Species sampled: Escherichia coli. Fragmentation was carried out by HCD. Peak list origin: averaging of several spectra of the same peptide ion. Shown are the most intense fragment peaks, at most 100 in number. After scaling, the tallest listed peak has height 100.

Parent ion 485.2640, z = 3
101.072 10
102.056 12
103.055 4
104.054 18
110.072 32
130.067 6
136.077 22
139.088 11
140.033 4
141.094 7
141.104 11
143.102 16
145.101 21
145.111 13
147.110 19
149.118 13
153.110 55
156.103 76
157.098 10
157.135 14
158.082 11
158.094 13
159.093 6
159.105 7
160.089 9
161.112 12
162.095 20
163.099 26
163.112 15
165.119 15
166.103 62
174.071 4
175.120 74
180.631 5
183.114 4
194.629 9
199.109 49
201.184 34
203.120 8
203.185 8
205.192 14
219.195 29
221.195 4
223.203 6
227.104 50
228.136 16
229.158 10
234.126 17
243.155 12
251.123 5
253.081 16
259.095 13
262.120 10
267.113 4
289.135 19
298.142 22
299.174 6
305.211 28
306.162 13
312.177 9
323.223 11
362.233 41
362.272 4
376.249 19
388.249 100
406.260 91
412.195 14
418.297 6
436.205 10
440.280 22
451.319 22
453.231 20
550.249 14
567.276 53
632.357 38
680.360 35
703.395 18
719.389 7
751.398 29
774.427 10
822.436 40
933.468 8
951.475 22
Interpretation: (itraq8)-TPEAALNFMR
How sure: very strong, 99%
Protein match: Dipeptidyl carboxypeptidase (dcp, P24171) | Position in protein: 293-302 | Order not fixed by the main ion series: none
Assigned peaks:
175.120  y1+
306.162  y2+
453.231  y3+
567.276  y4+
680.360  y5+
751.398  y6+
822.436  y7+
951.475  y8+
406.260  b1+
632.357  b3+
703.395  b4+
774.427  b5+
158.094  y1-NH3+
289.135  y2-NH3+
436.205  y3-NH3+
550.249  y4-NH3+
933.468  y8-H2O+
298.142  internal PEA
299.174  internal ALN
102.056  immonium E
104.054  immonium M
305.211  whole tag